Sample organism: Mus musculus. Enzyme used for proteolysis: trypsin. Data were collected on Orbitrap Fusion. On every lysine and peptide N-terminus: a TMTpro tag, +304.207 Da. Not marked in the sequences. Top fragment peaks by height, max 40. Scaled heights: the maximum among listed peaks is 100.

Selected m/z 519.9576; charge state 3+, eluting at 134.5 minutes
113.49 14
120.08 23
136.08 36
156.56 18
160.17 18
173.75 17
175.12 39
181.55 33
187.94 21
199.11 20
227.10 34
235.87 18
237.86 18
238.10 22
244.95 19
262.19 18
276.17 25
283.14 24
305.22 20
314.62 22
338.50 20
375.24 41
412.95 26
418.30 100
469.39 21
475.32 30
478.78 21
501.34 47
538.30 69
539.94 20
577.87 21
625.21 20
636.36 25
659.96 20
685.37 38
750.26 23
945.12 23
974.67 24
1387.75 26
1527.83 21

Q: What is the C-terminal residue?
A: That is arginine (R).

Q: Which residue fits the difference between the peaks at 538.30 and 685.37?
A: The gap amounts to 147.07; the matching residue is phenylalanine (F) at residue mass 147.07.

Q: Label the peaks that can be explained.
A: Imm-F at 120.08; Imm-Y at 136.08; y1+ at 175.12; y2+ at 276.17; intact tag at 305.22; y3+ at 375.24; b1+ at 418.30; b2-H2O+ at 501.34; y4+ at 538.30; y5+ at 685.37

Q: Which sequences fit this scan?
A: LTPEQFYVTR
Certainty: 0.99

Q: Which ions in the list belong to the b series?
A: b1.

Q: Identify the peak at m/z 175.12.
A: The peak at m/z 175.12 belongs to y1+, i.e. the last residue (R), charge 1+.

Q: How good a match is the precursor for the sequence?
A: Against the calculated m/z of 519.9581, the error is -0.9 ppm.